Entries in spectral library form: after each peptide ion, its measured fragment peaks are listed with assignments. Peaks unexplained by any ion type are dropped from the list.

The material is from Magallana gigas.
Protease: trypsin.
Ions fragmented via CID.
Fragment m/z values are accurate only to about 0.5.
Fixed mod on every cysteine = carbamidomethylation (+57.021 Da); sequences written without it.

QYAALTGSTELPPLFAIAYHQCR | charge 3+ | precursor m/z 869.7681
736.9 57 y12^2+
763.3 15 y5
793.7 35 y13^2+
834.6 27 y6
858.0 48 y14^2+
908.6 22 y15^2+
952.2 24 y16^2+
980.7 75 y17^2+
1031.3 100 y18^2+
1087.7 28 y19^2+
1117.6 14 b11-H2O
1123.0 17 y20^2+
Reliability: 0.99

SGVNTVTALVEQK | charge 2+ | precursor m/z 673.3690
404.3 14 y3
503.2 29 y4
540.2 27 b6-H2O
558.2 12 b6
616.4 17 y5
641.3 7 b7-H2O
664.5 100 prec-H2O^2+
687.4 18 y6
788.4 85 y7
789.4 26 y7 M+1
825.4 7 b9-H2O
843.5 14 b9
887.5 23 y8
924.5 10 b10-H2O
942.4 16 b10
988.5 11 y9
1102.5 9 y10
Reliability: 0.99

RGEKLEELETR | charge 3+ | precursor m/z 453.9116
276.3 100 y2
405.3 72 y3
471.4 46 b4
478.4 29 b8^2+
518.3 55 y4
647.4 69 y5
Reliability: 0.99